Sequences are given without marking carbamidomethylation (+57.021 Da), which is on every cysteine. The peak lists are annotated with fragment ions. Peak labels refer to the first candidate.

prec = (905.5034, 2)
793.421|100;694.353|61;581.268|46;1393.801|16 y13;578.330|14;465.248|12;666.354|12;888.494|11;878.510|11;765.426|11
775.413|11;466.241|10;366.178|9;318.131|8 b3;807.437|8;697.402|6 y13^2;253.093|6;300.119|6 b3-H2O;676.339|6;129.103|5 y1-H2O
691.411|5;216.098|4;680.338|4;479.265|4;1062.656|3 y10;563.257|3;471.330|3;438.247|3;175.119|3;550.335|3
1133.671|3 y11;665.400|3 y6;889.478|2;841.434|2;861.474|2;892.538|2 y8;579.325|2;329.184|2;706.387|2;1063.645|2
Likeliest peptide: TSEVPYAGINIGPVHKK
ID confidence: 0.90
PTMs: none
Error: +7.6 ppm
Bonds covered: 6 of 16
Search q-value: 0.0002
Observed mass: 1808.992 Da
Stretches of unproven order: T1-E3, P5-Y6, G8-I9, N10-I11, G12-K17

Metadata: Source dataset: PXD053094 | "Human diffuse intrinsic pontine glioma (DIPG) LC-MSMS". The sample material stems from Homo sapiens. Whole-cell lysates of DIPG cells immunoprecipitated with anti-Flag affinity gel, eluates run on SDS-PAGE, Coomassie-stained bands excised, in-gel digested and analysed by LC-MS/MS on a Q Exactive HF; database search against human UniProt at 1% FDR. Sample details: material: anti-Flag immunoprecipitate from whole-cell lysate; extract: Flag affinity pull-down, SDS-PAGE gel bands. Enzyme: trypsin. Spectra from Q Exactive HF, fragmentation method HCD.